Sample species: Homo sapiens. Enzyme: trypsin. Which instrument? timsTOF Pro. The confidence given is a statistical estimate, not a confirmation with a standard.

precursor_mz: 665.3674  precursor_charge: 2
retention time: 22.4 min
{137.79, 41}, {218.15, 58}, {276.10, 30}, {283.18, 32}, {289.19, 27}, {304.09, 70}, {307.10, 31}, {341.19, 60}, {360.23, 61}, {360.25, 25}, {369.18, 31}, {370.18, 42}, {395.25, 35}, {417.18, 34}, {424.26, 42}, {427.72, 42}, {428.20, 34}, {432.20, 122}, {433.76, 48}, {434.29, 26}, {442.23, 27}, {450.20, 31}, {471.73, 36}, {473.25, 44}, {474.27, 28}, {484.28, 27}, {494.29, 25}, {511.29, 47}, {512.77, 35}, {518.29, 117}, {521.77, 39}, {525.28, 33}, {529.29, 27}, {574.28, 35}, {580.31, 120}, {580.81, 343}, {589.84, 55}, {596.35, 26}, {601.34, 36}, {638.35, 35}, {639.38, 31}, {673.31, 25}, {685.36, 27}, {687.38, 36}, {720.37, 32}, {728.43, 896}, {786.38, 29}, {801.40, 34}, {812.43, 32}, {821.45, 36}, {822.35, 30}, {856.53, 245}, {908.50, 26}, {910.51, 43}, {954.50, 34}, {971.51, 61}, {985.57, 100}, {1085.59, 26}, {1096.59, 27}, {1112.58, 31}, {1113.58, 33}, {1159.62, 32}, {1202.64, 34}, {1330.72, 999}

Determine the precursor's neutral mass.
Computed: 1328.720 Da. Method: (m/z − 1.00728) × 2.

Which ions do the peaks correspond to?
[(218.15, "y2 +AK"), (289.19, "y3 +A"), (360.23, "y4 +A"), (518.29, "y6 +AS"), (728.43, "y8 +PL"), (856.53, "y9 +K"), (985.57, "y10 +E"), (1159.62, "y11 +C[Propionamide]"), (580.31, "y11++"), (812.43, "b7"), (442.23, "b8++ +A"), (1112.58, "b11 +SAA"), (484.28, "y10-H2O++"), (512.77, "b10-NH3++"), (417.18, "int LC[Propionamide]E"), (511.29, "int PLASAA"), (1113.58, "b11 iso1")]

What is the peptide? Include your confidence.
GLC[Propionamide]EKPLASAAAK, secure, 99%

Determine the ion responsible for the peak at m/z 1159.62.
m/z 1159.62 represents y11, namely the last 11 residues (CEKPLASAAAK), charge 1+.

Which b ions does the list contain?
b7, b8 and b11.

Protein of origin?
Transportin-3 (TNPO3, Q9Y5L0), residues 509 to 521.

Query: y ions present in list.
y2, y3, y4, y6, y8, y9, y10 and y11.